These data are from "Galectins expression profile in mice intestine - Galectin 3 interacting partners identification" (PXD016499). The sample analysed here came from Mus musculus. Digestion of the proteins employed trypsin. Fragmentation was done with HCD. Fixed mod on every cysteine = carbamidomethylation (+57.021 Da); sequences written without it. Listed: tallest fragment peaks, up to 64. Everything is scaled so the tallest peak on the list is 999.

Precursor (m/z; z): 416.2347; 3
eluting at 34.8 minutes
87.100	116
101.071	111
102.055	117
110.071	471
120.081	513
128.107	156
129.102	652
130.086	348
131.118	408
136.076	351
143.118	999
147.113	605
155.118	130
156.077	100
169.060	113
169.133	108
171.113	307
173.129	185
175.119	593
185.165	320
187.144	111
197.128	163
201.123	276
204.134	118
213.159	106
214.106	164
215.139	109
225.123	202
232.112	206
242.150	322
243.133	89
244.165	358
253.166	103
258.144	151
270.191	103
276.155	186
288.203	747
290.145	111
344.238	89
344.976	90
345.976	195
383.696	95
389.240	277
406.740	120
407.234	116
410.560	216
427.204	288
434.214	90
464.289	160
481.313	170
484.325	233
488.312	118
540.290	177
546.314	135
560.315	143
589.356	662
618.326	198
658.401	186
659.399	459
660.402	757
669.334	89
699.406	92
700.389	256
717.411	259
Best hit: not identified
Neutral mass: 1245.682 Da